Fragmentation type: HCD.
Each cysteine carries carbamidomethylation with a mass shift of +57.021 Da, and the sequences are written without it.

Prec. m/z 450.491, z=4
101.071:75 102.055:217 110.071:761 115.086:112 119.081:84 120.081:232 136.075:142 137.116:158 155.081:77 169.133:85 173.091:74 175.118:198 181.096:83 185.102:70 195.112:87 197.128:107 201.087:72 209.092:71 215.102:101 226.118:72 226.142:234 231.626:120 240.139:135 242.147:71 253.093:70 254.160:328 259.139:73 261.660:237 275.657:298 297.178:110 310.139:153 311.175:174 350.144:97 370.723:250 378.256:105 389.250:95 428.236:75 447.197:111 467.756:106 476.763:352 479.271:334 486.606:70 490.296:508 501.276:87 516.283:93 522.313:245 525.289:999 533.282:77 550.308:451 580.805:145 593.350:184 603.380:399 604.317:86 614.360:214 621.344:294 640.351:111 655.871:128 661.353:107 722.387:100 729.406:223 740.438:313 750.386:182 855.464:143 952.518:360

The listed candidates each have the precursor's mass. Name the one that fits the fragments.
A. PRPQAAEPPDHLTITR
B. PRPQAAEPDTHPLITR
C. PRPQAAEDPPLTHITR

It's A: PRPQAAEPPDHLTITR.

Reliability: 0.99
Identified fragments: 175.118 is y1 +R, 389.250 is y3 +IT, 490.296 is y4 +T, 603.380 is y5 +L, 740.438 is y6 +H, 370.723 is y6++, 855.464 is y7 +D, 428.236 is y7++, 952.518 is y8 +P, 476.763 is y8++, 525.289 is y9++ +P, 254.160 is b2 +PR, 479.271 is b4 +PQ, 240.139 is b4++, 550.308 is b5 +A, 275.657 is b5++, 621.344 is b6 +A, 311.175 is b6++, 750.386 is b7 +E, 259.139 is y2-NH3, 467.756 is y8-H2O++, 516.283 is y9-H2O++, 580.805 is y10-H2O++, 231.626 is b4-NH3++, 533.282 is b5-NH3, 604.317 is b6-NH3, 522.313 is a5, 593.350 is a6, 722.387 is a7, 173.091 is internal AE-CO, 195.112 is internal PP, 201.087 is internal AE, 226.118 is internal PQ, 253.093 is internal DH, 310.139 is internal PPD, 350.144 is internal PDH, 447.197 is internal PPDH, 101.071 is imm(Q), 102.055 is imm(E), 110.071 is imm(H)